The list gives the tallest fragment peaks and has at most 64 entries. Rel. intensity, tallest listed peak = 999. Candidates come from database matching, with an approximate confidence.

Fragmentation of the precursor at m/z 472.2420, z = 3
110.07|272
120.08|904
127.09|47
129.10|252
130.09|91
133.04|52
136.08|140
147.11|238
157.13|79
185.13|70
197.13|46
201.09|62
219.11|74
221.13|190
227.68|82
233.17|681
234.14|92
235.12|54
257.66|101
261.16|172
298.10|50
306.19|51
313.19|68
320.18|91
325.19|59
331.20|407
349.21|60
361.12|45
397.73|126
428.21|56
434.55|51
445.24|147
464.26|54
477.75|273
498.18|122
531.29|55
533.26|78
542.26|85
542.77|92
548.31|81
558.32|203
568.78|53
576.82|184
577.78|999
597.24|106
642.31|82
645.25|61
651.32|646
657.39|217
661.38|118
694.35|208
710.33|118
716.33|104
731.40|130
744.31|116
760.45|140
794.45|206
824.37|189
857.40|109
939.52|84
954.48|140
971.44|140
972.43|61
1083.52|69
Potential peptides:
- LFAEC[+57.0215]HVINPSK [0.99]
PTMs: carbamidomethylation on C5; Calculated mass: 1413.7075 Da; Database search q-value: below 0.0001; Protein match: E3 ubiquitin-protein ligase ARIH1 (ARIH1, Q9Y4X5); Location: 157-168; Organism: Homo sapiens; Precursor neutral mass: 1413.704 Da; Residues whose order the peaks leave open: none
Fragment annotation: 110.07 -> immonium H, 120.08 -> immonium F, 129.10 -> y1-H2O+, 130.09 -> y1-NH3+, 133.04 -> immonium C(cam), 147.11 -> y1+, 201.09 -> AE internal, 219.11 -> FA internal, 233.17 -> a2+, 234.14 -> y2+, 261.16 -> b2+, 313.19 -> y3-H2O+, 325.19 -> INP internal, 331.20 -> y3+, 361.12 -> AEC[+57.0215] internal, 397.73 -> y7++, 428.21 -> y4-NH3+, 434.55 -> y11+++, 445.24 -> y4+, 464.26 -> HVIN internal, 477.75 -> y8++, 498.18 -> AEC[+57.0215]H internal, 533.26 -> y9-H2O++, 542.26 -> y9++, 542.77 -> b9++, 558.32 -> y5+, 568.78 -> y10-H2O++, 577.78 -> y10++, 642.31 -> y11-H2O++, 651.32 -> y11++, 657.39 -> y6+, 794.45 -> y7+, 857.40 -> b7+, 954.48 -> y8+, 1083.52 -> y9+

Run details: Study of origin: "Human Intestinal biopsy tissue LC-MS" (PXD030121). Derived from Homo sapiens. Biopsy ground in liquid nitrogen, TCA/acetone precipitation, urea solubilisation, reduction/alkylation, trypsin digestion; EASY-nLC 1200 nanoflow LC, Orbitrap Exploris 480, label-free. Sample conditions: material: colon biopsy tissue; clinical group: severe ulcerative colitis; treatment: none (no infliximab history). The protease used was trypsin. Note that the data were acquired on Orbitrap Exploris 480 with HCD fragmentation.